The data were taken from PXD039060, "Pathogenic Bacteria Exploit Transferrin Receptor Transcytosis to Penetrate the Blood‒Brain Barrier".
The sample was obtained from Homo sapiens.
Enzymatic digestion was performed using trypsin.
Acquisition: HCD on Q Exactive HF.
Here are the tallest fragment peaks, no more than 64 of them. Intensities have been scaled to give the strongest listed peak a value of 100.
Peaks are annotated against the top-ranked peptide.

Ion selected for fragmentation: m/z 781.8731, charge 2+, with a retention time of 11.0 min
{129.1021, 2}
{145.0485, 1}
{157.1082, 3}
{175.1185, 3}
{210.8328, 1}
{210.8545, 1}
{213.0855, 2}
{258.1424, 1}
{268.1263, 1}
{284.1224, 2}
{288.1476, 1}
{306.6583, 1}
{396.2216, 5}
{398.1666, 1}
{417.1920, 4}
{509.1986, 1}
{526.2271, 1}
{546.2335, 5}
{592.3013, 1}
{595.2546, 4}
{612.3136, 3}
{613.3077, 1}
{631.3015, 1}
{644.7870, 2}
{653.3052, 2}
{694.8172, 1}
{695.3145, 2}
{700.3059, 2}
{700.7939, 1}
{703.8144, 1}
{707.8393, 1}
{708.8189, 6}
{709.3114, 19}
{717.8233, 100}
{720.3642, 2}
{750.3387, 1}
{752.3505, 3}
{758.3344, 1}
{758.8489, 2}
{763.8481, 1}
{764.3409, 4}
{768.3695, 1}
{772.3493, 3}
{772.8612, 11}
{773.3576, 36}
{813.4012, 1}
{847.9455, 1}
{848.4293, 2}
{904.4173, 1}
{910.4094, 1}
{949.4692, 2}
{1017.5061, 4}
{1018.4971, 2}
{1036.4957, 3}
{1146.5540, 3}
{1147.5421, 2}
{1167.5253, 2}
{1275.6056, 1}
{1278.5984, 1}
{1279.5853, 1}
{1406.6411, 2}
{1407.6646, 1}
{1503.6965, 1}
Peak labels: [(904.4173, "y7"), (1017.5061, "y8"), (1146.5540, "y9"), (1275.6056, "y10"), (1406.6411, "y11"), (703.8144, "y11^2+"), (288.1476, "b2"), (417.1920, "b3"), (546.2335, "b4"), (910.4094, "b7"), (595.2546, "b9^2+"), (644.7870, "b10^2+"), (708.8189, "b11^2+"), (129.1021, "y1-H2O"), (258.1424, "y2-NH3"), (750.3387, "y6-NH3"), (694.8172, "y11-H2O^2+"), (695.3145, "y11-NH3^2+"), (700.3059, "b11-NH3^2+"), (772.8612, "prec-H2O^2+"), (773.3576, "prec-NH3^2+")]
Likeliest peptide: RMEELHNQEVQK with a sodium ion in place of a proton (+21.982 Da) (unlocalised)
Posterior probability: 0.90
Alternatives: -